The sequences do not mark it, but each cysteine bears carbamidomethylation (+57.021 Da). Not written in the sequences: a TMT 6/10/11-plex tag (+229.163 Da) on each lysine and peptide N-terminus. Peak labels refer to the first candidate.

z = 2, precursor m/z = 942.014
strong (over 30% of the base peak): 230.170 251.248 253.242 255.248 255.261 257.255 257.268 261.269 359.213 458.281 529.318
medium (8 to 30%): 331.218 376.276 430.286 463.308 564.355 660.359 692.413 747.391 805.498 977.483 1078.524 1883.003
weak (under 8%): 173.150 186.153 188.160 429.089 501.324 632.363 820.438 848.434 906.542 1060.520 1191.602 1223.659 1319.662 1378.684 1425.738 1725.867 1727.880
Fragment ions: 376.276 [y1+ +K]; 463.308 [y2+ +S]; 564.355 [y3+ +T]; 692.413 [y4+ +Q]; 805.498 [y5+ +I]; 906.542 [y6+ +T]; 1223.659 [y9+ +STE]; 1425.738 [y11+ +AM]; 359.213 [b1+ +E]; 458.281 [b2+ +V]; 529.318 [b3+ +A]; 660.359 [b4+ +M]; 747.391 [b5+ +S]; 848.434 [b6+ +T]; 977.483 [b7+ +E]; 1078.524 [b8+ +T]; 1191.602 [b9+ +I]; 1319.662 [b10+ +Q]; 1060.520 [b8-H2O+]; 331.218 [a1+]; 430.286 [a2+]; 501.324 [a3+]; 632.363 [a4+]; 820.438 [a6+]; 230.170 [whole tag]
Call: EVAMSTETIQTSK, probability 99%
Mods: only the fixed ones | Chemical formula: C74[13C]8H141N17[15N]2O28S | Calculated mass: 1882.0123 Da | Cleavages seen: 12 of 12 | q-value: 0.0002 | Neutral mass: 1882.013 Da | Stretches of unproven order: none

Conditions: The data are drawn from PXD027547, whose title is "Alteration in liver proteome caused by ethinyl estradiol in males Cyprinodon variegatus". Organism: Cyprinodon variegatus. Sample conditions: run type: fraction series; material: liver; sex: male; TMT mix: 5 ethinyl estradiol 100 ng/L pools and 5 solvent control (DMSO) pools; time: 7 days exposure. The peptides come from proteins digested with trypsin. Acquisition was done on LTQ Orbitrap Elite.